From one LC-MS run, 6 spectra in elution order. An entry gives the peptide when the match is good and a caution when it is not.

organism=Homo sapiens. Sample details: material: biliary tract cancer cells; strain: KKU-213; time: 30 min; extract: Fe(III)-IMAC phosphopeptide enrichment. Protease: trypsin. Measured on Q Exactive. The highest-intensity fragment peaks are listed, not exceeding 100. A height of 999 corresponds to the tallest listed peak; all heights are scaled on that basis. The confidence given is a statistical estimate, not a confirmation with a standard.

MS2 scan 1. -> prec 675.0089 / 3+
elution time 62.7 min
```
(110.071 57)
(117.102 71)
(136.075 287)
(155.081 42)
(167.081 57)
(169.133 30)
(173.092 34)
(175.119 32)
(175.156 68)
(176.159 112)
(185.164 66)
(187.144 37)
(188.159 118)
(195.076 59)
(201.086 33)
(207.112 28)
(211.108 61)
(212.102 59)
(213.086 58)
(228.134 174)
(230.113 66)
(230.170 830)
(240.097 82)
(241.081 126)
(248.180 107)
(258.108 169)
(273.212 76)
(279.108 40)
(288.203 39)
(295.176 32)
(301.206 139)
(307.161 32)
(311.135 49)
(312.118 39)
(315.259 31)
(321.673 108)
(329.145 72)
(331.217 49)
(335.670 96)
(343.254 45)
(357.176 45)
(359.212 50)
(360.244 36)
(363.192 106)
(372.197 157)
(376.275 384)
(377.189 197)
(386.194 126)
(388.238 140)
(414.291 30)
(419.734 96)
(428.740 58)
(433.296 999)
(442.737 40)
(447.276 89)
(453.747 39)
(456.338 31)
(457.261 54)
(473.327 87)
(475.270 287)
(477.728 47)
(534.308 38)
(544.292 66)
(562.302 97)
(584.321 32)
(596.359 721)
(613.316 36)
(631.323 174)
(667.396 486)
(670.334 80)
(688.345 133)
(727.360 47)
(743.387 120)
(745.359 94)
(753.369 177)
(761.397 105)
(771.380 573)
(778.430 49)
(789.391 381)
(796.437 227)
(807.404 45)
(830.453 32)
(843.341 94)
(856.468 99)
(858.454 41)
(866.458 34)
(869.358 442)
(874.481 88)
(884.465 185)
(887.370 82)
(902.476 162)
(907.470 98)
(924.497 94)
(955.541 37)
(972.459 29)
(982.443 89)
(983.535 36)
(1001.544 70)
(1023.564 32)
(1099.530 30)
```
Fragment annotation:
y1 +K(+229.16): 376.28
y2 +G: 433.30
y3 +Y: 596.36
y4 +A: 667.40
y5 +E: 796.44
y6 +Q: 924.50
y7 +V: 1023.56
b1 +(+229.16)-A: 301.21
b2 +S: 388.24
b3 +S: 475.27
b4 +S: 562.30
b7 +S(+79.97)GT: 887.37
b9 +IV: 1099.53
y5-18: 778.43
y6-17: 907.47
y6-18(2+): 453.75
b3-18: 457.26
b4-18: 544.29
b5-98: 631.32
b6-98: 688.35
b7-98: 789.39
b7-18: 869.36
b8-98: 902.48
b8-18: 982.44
b9-98: 1001.54
a1: 273.21
a2: 360.24
a3: 447.28
a4: 534.31
internal EA-28: 173.09
internal EA: 201.09
internal VQ: 228.13
internal QE-28: 230.11
internal QE-18: 240.10
internal QE: 258.11
internal QEA-18: 311.14
internal QEA: 329.15
internal VQE: 357.18
imm. Y: 136.08
tag ion: 230.17
Best candidate: (+229.16)-ASSSS(+79.97)GTIVQEAYGK(+229.16)
Estimated confidence: 0.95
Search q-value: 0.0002 | Taxon: Homo sapiens

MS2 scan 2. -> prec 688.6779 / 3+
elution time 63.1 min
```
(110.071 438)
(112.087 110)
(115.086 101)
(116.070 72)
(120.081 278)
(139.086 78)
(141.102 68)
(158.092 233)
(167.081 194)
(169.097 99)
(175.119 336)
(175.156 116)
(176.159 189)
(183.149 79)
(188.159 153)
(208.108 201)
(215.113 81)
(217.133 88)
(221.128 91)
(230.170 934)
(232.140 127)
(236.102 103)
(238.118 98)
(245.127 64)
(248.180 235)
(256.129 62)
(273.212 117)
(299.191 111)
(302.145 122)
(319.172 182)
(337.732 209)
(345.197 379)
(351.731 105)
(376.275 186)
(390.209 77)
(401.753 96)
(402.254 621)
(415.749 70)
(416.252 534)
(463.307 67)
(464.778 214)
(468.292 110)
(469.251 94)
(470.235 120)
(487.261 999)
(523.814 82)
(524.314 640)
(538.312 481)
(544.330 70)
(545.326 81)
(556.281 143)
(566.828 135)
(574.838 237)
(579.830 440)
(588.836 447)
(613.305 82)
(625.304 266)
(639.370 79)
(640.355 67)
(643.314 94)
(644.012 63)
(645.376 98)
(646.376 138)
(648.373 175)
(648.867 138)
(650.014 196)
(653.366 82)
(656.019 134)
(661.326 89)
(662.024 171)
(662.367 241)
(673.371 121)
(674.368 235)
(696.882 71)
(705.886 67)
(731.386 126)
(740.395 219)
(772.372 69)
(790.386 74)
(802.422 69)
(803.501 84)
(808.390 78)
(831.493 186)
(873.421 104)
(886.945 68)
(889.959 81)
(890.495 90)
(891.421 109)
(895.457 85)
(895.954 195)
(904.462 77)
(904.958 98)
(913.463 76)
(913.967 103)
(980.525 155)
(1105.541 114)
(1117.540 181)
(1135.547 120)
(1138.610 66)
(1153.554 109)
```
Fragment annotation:
y1 +R: 175.12
y2 +G: 232.14
y3 +S: 319.17
y4 +A: 390.21
y5 +P: 487.26
b1 +(+229.16)-D: 345.20
b2(2+) +K(+229.16): 351.73
b3 +E: 831.49
b3(2+): 416.25
b4(2+) +P: 464.78
b5(2+) +F: 538.31
b6(2+) +T: 588.84
b7(2+) +F: 662.37
b8(2+) +S: 705.89
y1-17: 158.09
y2-17: 215.11
y3-17: 302.15
y5-18: 469.25
y5-17: 470.24
y6-98: 556.28
y7-98: 643.31
y8-98: 790.39
y11-98: 1135.55
b6-18(2+): 579.83
b7-18(2+): 653.37
b8-18(2+): 696.88
b9-98(2+): 740.40
a3: 803.50
precursor-98(3+): 656.02
internal PA-28: 141.10
internal PA: 169.10
internal PF-28: 217.13
internal PAS-18: 238.12
internal PF: 245.13
internal PAS: 256.13
imm. R-17: 112.09
imm. F: 120.08
tag ion: 230.17
Best candidate: (+229.16)-DK(+229.16)EPFTFSS(+79.97)PASGR
Estimated confidence: 0.65
Runners-up: (+229.16)-DK(+229.16)EPFT(+79.97)FSSPASGR (0.30)
Taxon: Homo sapiens

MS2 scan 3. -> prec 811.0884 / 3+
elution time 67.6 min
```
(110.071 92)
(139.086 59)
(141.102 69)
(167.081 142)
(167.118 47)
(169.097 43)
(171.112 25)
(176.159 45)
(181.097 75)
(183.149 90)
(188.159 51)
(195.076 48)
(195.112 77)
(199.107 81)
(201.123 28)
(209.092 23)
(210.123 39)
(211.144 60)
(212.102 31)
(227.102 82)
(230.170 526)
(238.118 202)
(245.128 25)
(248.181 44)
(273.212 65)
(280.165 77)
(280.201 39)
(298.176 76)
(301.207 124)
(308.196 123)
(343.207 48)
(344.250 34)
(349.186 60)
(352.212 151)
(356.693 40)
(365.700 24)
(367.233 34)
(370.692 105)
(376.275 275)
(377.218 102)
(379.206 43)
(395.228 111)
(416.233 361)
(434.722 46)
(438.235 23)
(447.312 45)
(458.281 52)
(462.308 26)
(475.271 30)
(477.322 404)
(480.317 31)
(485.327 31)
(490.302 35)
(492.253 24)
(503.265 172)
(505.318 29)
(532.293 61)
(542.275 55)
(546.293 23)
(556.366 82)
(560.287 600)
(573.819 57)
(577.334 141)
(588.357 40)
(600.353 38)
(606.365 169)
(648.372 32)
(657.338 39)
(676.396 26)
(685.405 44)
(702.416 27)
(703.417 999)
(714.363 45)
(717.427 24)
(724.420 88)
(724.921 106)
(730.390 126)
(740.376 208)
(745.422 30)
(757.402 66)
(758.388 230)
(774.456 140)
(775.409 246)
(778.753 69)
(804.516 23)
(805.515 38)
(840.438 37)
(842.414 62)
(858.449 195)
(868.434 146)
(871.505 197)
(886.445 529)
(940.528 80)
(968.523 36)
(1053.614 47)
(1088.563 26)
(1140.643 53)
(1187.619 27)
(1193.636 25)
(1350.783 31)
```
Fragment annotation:
y1 +K(+229.16): 376.28
y2 +T: 477.32
y3 +E: 606.37
y4 +P: 703.42
y4(2+): 352.21
y5 +A: 774.46
y6 +P: 871.51
b1 +(+229.16)-A: 301.21
b2 +D: 416.23
b3 +S: 503.27
b4 +G: 560.29
b5 +P: 657.34
b6 +T: 758.39
b7 +Q: 886.45
b10 +PPL: 1193.64
y3-18: 588.36
y4-18: 685.41
y4-18(2+): 343.21
y7-98: 940.53
y8-98: 1053.61
y9-98: 1140.64
y11-98: 1350.78
y12-98(2+): 724.42
b4-18: 542.28
b6-18: 740.38
b7-18: 868.43
a1: 273.21
a3: 475.27
a4: 532.29
a6: 730.39
a7: 858.45
internal PA-28: 141.10
internal PP-28: 167.12
internal PA: 169.10
internal PT-28: 171.11
internal PT-18: 181.10
internal PL-28: 183.15
internal PP: 195.11
internal PT: 199.11
internal LS: 201.12
internal PE-18: 209.09
internal PL: 211.14
internal PE: 227.10
internal PLS-18: 280.17
internal PLS: 298.18
internal PPL: 308.20
internal PPLS: 395.23
tag ion: 230.17
y12-98(2+) M+1: 724.92
Best candidate: (+229.16)-ADSGPTQPPLSLS(+79.97)PAPETK(+229.16)
Estimated confidence: 0.98
Taxon: Homo sapiens

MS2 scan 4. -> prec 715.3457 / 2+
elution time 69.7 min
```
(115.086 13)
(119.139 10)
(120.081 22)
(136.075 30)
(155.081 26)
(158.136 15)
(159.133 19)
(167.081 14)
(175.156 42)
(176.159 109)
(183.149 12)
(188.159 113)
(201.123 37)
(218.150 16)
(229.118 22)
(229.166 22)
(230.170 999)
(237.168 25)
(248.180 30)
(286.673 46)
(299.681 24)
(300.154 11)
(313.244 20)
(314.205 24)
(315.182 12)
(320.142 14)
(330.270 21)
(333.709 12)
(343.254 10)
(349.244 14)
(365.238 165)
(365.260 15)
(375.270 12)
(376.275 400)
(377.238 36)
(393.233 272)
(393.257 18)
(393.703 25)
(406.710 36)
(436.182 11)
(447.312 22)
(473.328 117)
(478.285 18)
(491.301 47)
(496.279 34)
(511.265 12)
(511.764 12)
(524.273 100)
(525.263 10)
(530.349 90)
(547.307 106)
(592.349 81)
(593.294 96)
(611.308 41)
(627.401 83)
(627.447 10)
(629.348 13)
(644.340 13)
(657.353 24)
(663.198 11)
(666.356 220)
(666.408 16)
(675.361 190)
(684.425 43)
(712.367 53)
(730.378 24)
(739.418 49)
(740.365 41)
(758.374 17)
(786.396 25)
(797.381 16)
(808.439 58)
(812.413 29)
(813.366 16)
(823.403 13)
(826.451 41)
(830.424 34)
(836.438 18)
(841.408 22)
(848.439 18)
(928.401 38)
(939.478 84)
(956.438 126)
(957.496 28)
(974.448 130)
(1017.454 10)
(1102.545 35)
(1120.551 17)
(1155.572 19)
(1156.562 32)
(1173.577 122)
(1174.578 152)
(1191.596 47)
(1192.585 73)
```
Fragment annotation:
y1 +K(+229.16): 376.28
y2 +D: 491.30
y3 +T: 592.35
y4 +F: 739.42
b1 +(+229.16)-Y: 393.23
b2 +M: 524.27
y5-98: 808.44
y6-98: 939.48
b3-98: 593.29
b4-98: 740.37
b5-98: 841.41
b6-98: 956.44
a1: 365.24
a2: 496.28
precursor-98(2+): 666.36
imm. F: 120.08
imm. Y: 136.08
tag ion: 230.17
Best candidate: (+229.16)-YMS(+79.97)FTDK(+229.16)
Estimated confidence: 0.98
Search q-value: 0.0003 | Taxon: Homo sapiens

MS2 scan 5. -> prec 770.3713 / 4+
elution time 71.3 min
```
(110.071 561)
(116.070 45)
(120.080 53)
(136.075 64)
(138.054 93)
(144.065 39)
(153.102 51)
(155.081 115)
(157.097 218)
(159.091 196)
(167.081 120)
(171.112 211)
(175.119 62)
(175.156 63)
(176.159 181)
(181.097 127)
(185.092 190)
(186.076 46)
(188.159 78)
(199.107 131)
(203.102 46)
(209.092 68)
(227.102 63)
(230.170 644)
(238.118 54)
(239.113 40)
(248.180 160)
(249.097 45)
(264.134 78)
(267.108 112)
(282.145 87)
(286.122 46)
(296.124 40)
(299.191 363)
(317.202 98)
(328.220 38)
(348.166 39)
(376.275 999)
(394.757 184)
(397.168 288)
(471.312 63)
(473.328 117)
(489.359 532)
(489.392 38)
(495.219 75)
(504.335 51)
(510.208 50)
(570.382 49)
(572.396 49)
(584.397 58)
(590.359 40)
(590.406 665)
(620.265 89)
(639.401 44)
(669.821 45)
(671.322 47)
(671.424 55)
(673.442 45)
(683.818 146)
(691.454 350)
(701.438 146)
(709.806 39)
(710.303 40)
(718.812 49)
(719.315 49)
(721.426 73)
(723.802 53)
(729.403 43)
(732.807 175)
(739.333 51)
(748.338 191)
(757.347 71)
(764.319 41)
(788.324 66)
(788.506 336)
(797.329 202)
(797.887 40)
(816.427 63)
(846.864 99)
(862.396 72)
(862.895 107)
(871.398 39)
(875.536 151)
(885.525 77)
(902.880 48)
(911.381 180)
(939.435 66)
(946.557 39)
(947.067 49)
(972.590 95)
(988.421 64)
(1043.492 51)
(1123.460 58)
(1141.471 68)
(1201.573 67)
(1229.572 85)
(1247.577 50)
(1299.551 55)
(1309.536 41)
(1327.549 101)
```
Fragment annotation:
y1 +K(+229.16): 376.28
y2 +L: 489.36
y3 +T: 590.41
y4 +T: 691.45
y5 +P: 788.51
y5(2+): 394.76
y6 +S: 875.54
y7 +P: 972.59
b1 +(+229.16)-S(+79.97): 397.17
b10: 1141.47
b11 +W: 1327.55
b12(2+) +H: 732.81
b13(2+) +E: 797.33
b14(2+) +V: 846.86
b15(2+) +E: 911.38
b17(2+) +PG: 988.42
y3-18: 572.40
y4-18: 673.44
b4-18: 620.27
b6-18: 764.32
b10-98: 1043.49
b10-18: 1123.46
b11-98: 1229.57
b11-18: 1309.54
b12-98(2+): 683.82
b12-18(2+): 723.80
b13-98(2+): 748.34
b13-18(2+): 788.32
b15-98(2+): 862.40
b17-98(2+): 939.44
a11: 1299.55
internal PG: 155.08
internal PS-28: 157.10
internal PS-18: 167.08
internal PT-28: 171.11
internal PT-18: 181.10
internal PS: 185.09
internal PT: 199.11
internal TT: 203.10
internal EP-18: 209.09
internal EP: 227.10
internal HE-28: 239.11
internal HE-18: 249.10
internal PSP-18: 264.13
internal HE: 267.11
internal PSP: 282.15
internal PGM: 286.12
internal HEVE: 495.22
internal GWHE: 510.21
imm. H: 110.07
imm. W: 159.09
tag ion: 230.17
b15-98(2+) M+1: 862.90
Best candidate: (+229.16)-S(+79.97)PGSGSQSSGWHEVEPGMPSPTTLK(+229.16)
Estimated confidence: 0.98
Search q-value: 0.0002 | Taxon: Homo sapiens

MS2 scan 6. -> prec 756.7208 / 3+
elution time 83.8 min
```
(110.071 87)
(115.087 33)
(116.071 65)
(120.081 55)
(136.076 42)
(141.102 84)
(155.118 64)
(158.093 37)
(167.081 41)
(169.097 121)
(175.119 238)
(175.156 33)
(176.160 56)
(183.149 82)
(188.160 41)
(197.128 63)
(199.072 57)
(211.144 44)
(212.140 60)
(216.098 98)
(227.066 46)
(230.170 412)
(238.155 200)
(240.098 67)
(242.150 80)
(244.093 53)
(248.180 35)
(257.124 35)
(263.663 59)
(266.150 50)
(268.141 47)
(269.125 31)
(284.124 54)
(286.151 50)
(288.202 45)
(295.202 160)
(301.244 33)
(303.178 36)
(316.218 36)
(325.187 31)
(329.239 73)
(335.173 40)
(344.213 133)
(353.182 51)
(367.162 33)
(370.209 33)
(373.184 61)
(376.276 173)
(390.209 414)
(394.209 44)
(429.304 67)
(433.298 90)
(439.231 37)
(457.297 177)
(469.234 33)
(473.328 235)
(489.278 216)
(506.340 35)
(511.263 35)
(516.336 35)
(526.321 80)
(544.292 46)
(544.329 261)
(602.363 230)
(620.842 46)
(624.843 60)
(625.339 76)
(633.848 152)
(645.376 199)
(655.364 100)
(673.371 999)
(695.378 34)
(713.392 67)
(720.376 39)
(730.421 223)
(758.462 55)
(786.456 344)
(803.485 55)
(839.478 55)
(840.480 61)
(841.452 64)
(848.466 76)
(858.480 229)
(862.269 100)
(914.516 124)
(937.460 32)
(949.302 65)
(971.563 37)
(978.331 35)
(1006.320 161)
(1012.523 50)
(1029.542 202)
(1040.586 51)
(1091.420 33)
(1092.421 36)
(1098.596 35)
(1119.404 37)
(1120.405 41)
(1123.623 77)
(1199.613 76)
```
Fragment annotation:
y1 +R: 175.12
y2 +Q: 303.18
y3 +S: 390.21
y4 +V: 489.28
y5 +L: 602.36
y6 +Q: 730.42
y7 +Q: 858.48
y8 +L: 971.56
b1 +(+229.16)-N: 344.21
b2 +L: 457.30
b3 +S: 544.33
b4 +E: 673.37
b5 +L: 786.46
b6 +Q: 914.52
b7 +D: 1029.54
y1-17: 158.09
y2-17: 286.15
y3-17: 373.18
y6-17: 713.39
y7-17: 841.45
y9-98: 1040.59
b3-18: 526.32
b4-18: 655.36
b7-17: 1012.52
b9-98: 1199.61
a1: 316.22
a2: 429.30
a3: 516.34
a4: 645.38
a5: 758.46
internal SQ: 216.10
internal LQ: 242.15
internal QD: 244.09
internal QQ: 257.12
internal LQQ: 370.21
tag ion: 230.17
Best candidate: (+229.16)-NLSELQDTS(+79.97)LQQLVSQR
Estimated confidence: 0.90
Runners-up: (+229.16)-NLSELQDT(+79.97)SLQQLVSQR (0.10)
Taxon: Homo sapiens